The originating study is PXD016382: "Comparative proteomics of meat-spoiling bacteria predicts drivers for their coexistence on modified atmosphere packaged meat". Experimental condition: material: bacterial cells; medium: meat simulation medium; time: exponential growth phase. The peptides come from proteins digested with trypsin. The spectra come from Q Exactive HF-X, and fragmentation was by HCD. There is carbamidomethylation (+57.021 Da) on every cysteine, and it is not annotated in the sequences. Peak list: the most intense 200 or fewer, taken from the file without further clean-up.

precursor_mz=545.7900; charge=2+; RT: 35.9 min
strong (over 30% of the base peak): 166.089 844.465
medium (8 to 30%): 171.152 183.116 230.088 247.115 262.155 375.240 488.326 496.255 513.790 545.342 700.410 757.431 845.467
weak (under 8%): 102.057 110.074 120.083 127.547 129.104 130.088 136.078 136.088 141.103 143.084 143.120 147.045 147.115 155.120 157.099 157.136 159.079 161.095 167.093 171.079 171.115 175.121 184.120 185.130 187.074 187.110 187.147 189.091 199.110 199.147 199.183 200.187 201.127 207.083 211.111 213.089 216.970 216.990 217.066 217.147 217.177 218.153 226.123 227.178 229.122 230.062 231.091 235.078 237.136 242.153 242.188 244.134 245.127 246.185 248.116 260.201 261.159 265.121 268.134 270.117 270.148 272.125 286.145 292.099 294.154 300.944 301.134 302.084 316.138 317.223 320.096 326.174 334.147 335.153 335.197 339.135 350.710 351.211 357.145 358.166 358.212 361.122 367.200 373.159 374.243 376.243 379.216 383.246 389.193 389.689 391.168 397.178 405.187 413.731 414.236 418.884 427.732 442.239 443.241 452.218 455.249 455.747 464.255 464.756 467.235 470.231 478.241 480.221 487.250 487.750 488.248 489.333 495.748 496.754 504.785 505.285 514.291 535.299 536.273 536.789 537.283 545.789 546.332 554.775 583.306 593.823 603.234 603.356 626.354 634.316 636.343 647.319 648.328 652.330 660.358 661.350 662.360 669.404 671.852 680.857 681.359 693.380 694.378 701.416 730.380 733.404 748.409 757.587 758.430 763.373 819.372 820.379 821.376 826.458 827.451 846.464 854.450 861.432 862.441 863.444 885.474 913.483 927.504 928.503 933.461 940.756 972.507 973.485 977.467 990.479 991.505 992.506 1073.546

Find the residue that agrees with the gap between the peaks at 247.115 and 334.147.
The gap is 87.032, which matches serine (S), residue mass 87.032.

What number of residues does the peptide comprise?
Length: 10 residues.

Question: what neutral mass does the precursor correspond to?
1089.565 Da, found by subtracting 1.00728 from the m/z and multiplying the difference by 2.

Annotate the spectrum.
175.121 y1; 262.155 y2; 375.240 y3; 488.326 y4; 603.356 y5; 700.410 y6; 350.710 y6^2; 757.431 y7; 379.216 y7^2; 844.465 y8; 991.505 y9; 496.255 y9^2; 247.115 b2; 334.147 b3; 391.168 b4; 245.127 y2-17; 358.212 y3-17; 826.458 y8-18; 413.731 y8-18^2; 927.504 y9-64; 973.485 y9-18; 464.255 y9-64^2; 487.250 y9-18^2; 183.116 b2-64; 270.148 b3-64; 316.138 b3-18; 373.159 b4-18; 513.790 p-64^2; 536.789 p-18^2; 545.789 p^2; 199.183 internal-II-28; 201.127 internal-IS; 207.083 internal-M(+15.99)S-28; 213.089 internal-PD; 217.066 internal-M(+15.99)S-18; 227.178 internal-II; 229.122 internal-DI; 235.078 internal-M(+15.99)S; 292.099 internal-M(+15.99)SG; 326.174 internal-PDI; 357.145 internal-SGPD; 184.120 b2-64 iso1; 248.116 b2 iso1; 335.153 b3 iso1; 351.211 y6^2 iso1; 376.243 y3 iso1; 414.236 y8-18^2 iso1; 464.756 y9-64^2 iso1; 487.750 y9-18^2 iso1; 488.248 y9-18^2 iso2; 489.333 y4 iso1; 496.754 y9^2 iso1; 514.291 p-64^2 iso1; 701.416 y6 iso1; 758.430 y7 iso1; 845.467 y8 iso1; 846.464 y8 iso2; 928.503 y9-64 iso1; 992.506 y9 iso1

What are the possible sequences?
  VM(+15.99)SGPDIISR (prob. 99%)

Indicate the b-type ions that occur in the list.
b2, b3 and b4.

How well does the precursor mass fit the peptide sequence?
Calculated m/z 545.7817 implies an error of +15.2 ppm.

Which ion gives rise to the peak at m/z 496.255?
Assignment for m/z 496.255: y9^2, i.e. the last 9 residues (MSGPDIISR), charge 2+.

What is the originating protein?
Ribonuclease J (rnjA, A0A1D2KE14, Brochothrix thermosphacta), residues 480 to 489.